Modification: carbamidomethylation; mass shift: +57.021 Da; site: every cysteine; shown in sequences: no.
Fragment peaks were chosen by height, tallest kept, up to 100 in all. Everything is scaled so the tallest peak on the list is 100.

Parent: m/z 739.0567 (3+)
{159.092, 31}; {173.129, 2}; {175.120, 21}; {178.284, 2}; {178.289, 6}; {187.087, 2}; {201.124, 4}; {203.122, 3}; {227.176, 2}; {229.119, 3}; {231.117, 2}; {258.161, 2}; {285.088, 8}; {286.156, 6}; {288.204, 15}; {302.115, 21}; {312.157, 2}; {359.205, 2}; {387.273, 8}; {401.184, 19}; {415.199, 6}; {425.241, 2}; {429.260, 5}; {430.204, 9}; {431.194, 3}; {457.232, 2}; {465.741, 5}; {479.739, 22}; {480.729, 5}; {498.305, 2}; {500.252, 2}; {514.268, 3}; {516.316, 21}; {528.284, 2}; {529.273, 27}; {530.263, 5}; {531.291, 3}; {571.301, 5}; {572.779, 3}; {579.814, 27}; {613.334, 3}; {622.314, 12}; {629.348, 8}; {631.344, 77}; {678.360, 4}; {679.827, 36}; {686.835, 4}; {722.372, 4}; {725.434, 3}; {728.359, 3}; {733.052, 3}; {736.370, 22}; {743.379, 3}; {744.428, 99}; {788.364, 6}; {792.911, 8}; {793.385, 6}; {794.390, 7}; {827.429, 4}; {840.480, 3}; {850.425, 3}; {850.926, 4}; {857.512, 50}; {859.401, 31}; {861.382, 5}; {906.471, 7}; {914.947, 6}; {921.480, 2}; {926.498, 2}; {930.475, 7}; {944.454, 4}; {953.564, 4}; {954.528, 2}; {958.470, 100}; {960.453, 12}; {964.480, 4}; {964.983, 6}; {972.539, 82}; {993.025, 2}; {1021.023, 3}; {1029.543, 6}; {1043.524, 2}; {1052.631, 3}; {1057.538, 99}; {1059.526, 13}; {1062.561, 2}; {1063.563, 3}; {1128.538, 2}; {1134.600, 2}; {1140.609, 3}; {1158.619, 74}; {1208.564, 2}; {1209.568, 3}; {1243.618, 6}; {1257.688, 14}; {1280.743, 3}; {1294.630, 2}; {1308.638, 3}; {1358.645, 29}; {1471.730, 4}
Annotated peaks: 175.120 y1 +R; 288.204 y2 +I; 387.273 y3 +V; 516.316 y4 +E; 631.344 y5 +D; 744.428 y6 +L; 857.512 y7 +I; 429.260 y7(2+); 972.539 y8 +D; 1158.619 y9 +W; 579.814 y9(2+); 1257.688 y10 +V; 629.348 y10(2+); 993.025 y16(2+); 231.117 b2 +MV; 788.364 b6; 859.401 b7 +A; 430.204 b7(2+); 958.470 b8 +V; 479.739 b8(2+); 1057.538 b9 +V; 529.273 b9(2+); 1243.618 b10 +W; 622.314 b10(2+); 1358.645 b11 +D; 679.827 b11(2+); 1471.730 b12 +I; 736.370 b12(2+); 792.911 b13(2+) +L; 850.425 b14(2+) +D; 914.947 b15(2+) +E; 964.480 b16(2+) +V; 1021.023 b17(2+) +I; 498.305 y4-18; 613.334 y5-18; 840.480 y7-17; 954.528 y8-18; 1140.609 y9-18; 571.301 y9-17(2+); 203.122 a2; 930.475 a8; 1029.543 a9; 733.052 precursor-18(3+); 201.124 internal DI-28; 227.176 internal IL; 229.119 internal DI; 258.161 internal VW-28; 286.156 internal VW; 302.115 internal WD; 401.184 internal VWD; 415.199 internal WDI; 457.232 internal DILD; 500.252 internal VVWD; 514.268 internal VWDI; 528.284 internal VE(me)RE; 159.092 immonium W; 850.926 b14(2+) 13C; 964.983 b16(2+) 13C
Best hit: MVE(me)REEAVVWDILDEVIR - outside chance or MVERE(me)EAVVWDILDEVIR - outside chance or MVEREE(me)AVVWDILDEVIR - outside chance or MVER(me)EEAVVWDILDEVIR - outside chance
Same sequence; the site is what is uncertain.
Source protein: DNA-directed RNA polymerase subunit beta' (rpoC, P0A8T8) | Residues: 400-417 | Precursor neutral mass: 2214.148 Da

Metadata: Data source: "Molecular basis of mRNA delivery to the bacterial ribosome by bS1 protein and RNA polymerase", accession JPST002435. Organism(s): Escherichia coli. The sample: fraction: peptide SEC fraction 8. The sample was digested using trypsin. The instrument in this experiment was Orbitrap Fusion Lumos; ions were fragmented by HCD.